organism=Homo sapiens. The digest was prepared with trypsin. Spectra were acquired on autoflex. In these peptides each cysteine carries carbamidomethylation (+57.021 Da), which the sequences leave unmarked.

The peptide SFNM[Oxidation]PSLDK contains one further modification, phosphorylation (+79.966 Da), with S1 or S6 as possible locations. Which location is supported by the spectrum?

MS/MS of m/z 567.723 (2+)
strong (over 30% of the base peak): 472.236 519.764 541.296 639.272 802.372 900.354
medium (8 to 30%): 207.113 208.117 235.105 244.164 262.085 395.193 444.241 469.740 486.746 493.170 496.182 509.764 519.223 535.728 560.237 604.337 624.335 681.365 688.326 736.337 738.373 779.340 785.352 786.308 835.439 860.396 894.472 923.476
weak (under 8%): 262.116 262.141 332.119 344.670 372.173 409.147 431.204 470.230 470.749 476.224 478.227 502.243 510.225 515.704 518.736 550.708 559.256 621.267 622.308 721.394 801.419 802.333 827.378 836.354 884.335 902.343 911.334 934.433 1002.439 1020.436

Answer: S6 (SFNM[Oxidation]PS[Phospho]LDK). The ions y5 at 639.272, y6 at 786.308 and y7 at 900.354 fit S6 and not S1.

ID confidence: confident, 99%
Identified fragments: [(262.141, "y2"), (639.272, "y5"), (786.308, "y6"), (900.354, "y7"), (235.105, "b2"), (496.182, "b4"), (444.241, "y4-H3PO4"), (541.296, "y5-H3PO4"), (621.267, "y5-H2O"), (688.326, "y6-H3PO4"), (344.670, "y6-H3PO4++"), (802.372, "y7-H3PO4"), (836.354, "y7-CH4SO"), (515.704, "y8-NH3++"), (332.119, "b3-NH3"), (207.113, "a2"), (518.736, "precursor-H3PO4++"), (535.728, "precursor-CH4SO++"), (262.085, "int(NM[Oxidation])"), (262.116, "int(FN)"), (493.170, "int(PS[Phospho]LD)")]